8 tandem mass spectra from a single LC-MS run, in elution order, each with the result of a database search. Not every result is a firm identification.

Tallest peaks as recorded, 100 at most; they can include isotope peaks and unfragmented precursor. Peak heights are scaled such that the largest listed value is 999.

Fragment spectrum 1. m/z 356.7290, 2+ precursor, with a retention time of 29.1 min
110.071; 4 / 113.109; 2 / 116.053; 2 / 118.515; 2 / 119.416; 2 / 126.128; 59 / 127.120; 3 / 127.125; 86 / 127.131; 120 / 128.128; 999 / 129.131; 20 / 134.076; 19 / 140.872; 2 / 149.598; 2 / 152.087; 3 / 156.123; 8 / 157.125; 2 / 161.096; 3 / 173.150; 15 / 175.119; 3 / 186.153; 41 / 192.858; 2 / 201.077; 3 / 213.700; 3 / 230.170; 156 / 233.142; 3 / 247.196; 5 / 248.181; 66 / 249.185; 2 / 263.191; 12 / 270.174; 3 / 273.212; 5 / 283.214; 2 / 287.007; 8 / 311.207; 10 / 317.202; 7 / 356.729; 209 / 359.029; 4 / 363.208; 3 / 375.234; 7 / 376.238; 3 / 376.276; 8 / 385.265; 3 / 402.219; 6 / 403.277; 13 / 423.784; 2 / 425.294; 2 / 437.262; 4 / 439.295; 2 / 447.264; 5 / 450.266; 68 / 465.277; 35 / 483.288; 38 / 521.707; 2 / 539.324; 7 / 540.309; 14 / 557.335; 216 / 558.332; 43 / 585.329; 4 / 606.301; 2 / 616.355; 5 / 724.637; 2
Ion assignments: none
Proposed peptides: no confident match

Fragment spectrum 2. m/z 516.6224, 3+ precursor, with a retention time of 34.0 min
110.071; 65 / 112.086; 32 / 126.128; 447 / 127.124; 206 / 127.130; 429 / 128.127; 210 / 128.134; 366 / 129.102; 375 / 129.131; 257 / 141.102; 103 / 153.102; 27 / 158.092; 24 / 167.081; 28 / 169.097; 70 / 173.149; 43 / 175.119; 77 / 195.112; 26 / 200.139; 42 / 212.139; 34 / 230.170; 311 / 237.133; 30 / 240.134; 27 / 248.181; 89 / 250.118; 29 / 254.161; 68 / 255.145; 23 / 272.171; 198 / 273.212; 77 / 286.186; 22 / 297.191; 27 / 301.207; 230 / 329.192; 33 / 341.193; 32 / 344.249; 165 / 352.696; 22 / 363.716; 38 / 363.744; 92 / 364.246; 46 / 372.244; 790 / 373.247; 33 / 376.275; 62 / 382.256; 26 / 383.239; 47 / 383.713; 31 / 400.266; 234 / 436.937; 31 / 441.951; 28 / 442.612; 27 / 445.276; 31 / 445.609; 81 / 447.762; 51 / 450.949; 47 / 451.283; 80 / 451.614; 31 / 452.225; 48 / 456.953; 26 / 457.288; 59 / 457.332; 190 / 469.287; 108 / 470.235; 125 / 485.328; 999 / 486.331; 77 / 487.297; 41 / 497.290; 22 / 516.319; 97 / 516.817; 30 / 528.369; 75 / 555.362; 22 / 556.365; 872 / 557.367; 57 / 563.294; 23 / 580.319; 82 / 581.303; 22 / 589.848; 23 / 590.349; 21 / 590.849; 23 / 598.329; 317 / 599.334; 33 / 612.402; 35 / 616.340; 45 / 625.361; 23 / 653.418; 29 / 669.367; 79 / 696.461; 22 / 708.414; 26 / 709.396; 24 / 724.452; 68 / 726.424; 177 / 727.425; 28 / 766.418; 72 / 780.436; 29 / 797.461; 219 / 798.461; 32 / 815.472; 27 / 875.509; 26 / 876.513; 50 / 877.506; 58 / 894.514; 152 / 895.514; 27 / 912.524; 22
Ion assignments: none
Proposed peptides: none found

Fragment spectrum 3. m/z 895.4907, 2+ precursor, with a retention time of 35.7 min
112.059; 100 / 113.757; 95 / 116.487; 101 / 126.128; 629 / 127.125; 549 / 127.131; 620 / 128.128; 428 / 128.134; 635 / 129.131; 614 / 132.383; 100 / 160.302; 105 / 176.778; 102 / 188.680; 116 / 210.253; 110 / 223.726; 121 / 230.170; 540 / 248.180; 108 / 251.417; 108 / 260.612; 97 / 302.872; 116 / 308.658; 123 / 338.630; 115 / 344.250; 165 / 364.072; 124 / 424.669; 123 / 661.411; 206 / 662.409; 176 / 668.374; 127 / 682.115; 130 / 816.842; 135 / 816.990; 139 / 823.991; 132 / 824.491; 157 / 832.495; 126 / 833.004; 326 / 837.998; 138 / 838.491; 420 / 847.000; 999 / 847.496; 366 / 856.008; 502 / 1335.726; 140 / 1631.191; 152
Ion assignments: none
Proposed peptides: unassigned

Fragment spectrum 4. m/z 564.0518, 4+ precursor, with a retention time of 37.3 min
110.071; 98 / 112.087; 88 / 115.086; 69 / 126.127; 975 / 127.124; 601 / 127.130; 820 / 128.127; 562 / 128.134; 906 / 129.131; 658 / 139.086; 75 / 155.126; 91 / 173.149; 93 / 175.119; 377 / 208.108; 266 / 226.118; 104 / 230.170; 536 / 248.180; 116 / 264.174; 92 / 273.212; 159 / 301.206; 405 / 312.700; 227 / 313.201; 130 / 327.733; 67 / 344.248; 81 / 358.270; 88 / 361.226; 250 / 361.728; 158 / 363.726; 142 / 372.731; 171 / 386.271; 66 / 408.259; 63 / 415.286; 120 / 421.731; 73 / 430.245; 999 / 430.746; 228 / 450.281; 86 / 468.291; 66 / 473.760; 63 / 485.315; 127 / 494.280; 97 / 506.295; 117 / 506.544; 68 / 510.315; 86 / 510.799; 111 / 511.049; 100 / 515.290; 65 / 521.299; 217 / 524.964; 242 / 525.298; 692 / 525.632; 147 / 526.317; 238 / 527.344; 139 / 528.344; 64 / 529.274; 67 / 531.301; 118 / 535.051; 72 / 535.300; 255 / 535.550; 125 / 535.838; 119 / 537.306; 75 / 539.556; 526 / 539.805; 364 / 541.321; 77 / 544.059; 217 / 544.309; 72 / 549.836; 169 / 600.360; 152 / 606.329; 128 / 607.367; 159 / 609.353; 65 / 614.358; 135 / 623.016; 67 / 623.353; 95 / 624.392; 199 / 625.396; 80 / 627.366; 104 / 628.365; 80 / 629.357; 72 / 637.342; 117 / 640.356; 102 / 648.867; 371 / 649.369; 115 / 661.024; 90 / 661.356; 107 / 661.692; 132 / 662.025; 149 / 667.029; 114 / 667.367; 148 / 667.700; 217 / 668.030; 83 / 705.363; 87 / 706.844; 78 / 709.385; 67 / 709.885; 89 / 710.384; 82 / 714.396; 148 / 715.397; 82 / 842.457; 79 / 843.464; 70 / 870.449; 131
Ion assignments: none
Proposed peptides: no peptide assigned

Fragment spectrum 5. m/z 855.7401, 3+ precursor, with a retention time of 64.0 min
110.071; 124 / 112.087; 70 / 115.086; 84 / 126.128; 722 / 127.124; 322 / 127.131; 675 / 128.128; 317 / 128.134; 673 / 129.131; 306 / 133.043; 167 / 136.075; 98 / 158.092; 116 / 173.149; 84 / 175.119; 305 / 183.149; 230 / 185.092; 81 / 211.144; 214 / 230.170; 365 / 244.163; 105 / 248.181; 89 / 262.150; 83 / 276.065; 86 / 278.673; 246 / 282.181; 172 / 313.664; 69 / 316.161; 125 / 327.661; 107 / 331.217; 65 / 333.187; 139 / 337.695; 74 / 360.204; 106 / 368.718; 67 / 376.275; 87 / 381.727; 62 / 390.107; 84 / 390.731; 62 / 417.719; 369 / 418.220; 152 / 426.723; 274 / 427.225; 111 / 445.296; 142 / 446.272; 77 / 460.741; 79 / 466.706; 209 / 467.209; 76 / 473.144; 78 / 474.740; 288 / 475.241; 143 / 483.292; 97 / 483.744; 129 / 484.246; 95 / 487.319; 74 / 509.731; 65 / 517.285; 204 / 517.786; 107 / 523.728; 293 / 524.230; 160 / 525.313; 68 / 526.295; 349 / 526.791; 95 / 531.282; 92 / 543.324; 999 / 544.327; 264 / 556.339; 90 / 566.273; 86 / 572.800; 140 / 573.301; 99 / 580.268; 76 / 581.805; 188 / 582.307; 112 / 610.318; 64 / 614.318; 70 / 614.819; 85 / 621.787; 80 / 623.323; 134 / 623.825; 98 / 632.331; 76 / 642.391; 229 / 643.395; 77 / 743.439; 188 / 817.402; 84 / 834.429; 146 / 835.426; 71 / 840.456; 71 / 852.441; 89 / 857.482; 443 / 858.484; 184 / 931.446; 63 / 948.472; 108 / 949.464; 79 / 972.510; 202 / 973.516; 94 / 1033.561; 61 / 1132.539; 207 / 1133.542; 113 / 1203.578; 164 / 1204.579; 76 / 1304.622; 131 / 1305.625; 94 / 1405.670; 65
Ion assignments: none
Proposed peptides: no reliable match

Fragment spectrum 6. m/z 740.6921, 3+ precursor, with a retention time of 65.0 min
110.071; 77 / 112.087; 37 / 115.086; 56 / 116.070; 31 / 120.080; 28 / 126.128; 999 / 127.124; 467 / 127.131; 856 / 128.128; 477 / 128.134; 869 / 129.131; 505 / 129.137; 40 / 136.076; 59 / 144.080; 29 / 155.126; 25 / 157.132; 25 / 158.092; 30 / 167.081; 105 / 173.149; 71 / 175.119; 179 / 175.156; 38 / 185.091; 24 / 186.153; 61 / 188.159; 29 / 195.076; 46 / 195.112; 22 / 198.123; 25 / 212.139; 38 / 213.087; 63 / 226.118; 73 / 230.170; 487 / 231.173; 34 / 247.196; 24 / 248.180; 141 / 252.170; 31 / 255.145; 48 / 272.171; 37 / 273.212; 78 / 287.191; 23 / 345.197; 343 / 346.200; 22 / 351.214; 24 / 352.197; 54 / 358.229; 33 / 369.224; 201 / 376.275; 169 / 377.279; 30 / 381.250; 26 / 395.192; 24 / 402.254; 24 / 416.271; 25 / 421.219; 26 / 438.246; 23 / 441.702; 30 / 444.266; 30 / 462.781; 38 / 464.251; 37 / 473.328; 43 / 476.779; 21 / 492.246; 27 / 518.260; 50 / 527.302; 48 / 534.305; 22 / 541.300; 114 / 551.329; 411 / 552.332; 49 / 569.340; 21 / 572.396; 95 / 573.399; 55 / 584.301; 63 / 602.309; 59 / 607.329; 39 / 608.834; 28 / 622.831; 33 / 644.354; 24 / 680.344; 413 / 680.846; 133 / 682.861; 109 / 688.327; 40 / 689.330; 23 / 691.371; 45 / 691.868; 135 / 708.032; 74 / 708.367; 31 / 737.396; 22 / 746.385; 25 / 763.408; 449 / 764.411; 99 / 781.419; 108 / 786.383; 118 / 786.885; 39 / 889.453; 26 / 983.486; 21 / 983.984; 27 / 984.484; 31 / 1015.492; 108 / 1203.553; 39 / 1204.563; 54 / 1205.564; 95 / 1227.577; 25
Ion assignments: none
Proposed peptides: unassigned

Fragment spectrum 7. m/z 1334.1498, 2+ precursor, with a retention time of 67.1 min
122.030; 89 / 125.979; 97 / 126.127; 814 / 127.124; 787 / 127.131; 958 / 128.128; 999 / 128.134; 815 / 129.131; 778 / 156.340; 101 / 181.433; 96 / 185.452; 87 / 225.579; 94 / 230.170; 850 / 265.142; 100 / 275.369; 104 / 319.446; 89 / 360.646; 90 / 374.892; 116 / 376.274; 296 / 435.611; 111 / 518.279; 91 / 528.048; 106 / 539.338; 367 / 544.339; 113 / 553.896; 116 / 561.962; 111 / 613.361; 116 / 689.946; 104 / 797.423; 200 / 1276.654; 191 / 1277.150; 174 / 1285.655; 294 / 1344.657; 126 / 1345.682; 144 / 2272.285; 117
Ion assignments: none
Proposed peptides: no confident match

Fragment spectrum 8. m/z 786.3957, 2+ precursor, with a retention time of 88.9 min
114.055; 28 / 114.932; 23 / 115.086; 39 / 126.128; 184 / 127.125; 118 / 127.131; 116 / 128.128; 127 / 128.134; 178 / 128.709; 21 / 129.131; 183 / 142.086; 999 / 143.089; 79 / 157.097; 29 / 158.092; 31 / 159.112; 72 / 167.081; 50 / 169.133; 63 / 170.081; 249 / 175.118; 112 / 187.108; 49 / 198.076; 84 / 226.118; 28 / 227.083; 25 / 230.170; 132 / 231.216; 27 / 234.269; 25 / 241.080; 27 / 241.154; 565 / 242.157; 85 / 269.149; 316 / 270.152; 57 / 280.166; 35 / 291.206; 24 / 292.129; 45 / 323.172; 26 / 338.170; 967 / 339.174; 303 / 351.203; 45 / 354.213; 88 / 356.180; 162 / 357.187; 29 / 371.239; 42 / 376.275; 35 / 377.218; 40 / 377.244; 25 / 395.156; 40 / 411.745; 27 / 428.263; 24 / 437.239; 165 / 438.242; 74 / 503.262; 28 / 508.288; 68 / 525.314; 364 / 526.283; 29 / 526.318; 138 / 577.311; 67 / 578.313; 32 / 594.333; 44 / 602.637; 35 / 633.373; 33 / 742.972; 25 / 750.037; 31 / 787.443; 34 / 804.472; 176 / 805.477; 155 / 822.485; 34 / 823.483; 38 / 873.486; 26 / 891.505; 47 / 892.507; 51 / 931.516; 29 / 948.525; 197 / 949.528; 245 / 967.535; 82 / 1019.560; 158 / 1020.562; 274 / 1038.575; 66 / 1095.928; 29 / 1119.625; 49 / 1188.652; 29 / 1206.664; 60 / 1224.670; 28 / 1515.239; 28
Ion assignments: none
Proposed peptides: no peptide assigned

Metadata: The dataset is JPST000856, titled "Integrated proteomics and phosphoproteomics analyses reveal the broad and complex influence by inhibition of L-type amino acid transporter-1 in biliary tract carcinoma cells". The sample originates from Homo sapiens. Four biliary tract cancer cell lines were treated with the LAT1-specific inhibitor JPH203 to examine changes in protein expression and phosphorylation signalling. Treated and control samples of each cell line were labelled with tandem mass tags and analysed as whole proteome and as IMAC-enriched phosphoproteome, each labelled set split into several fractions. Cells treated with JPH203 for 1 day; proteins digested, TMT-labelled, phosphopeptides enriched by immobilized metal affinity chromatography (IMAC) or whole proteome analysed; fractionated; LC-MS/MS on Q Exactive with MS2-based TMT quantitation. For digestion, trypsin was used. Data were collected on Q Exactive.